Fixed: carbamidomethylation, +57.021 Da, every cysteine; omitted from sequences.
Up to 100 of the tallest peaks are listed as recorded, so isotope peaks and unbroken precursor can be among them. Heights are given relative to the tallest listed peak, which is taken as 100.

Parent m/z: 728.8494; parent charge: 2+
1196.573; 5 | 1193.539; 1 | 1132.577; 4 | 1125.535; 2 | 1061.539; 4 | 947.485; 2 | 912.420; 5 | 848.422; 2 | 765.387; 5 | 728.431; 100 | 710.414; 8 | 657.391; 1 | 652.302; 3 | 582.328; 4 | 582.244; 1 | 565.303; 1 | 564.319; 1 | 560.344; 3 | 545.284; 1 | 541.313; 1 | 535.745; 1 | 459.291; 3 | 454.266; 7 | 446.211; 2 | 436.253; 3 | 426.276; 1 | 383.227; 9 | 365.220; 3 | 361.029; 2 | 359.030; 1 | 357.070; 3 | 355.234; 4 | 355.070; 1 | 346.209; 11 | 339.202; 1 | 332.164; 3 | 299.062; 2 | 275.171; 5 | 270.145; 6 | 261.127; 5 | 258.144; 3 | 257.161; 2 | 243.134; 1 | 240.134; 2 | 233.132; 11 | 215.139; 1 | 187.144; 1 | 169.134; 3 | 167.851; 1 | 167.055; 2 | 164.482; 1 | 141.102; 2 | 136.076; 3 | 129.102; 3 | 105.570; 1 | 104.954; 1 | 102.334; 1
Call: M(ox)IANVM(ox)LAYENR
Certainty: high
Monoisotopic mass: 1455.6850 Da | Precursor mass error: -0.5 ppm | Matched intensity: 20% | Protein match: Endothelin-converting enzyme/putative endopeptidase (SAMN05444388_108136, A0A1M5RHI3) | Species: Flavobacterium johnsoniae | Neutral mass: 1455.684 Da | Stretches of unproven order: M1-I2, A8-R12
Peak labels: immonium Y = 136.076, a_2 = 233.132, b_2 = 261.127, b_3 = 332.164, b_4 = 446.211, b_5 = 545.284, y_5 = 652.302, y_6 = 765.387, y_7-CH4SO = 848.422, y_7 = 912.420, y_9-CH4SO = 1061.539, y_9 = 1125.535, y_10-CH4SO = 1132.577, y_10 = 1196.573

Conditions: This sample is of Flavobacterium johnsoniae origin. Sample details: strain: CJ1827 (streptomycin-resistant derivative of ATCC 17061); material: cell lysate; medium: Casitone Yeast Extract (CYE); extract: anti-GFP co-immunoprecipitation after DSSO cross-linking. Proteolysis: trypsin. Measurements were performed with Q Exactive Plus as the instrument. Note that fragments of known charge are reported as if singly charged.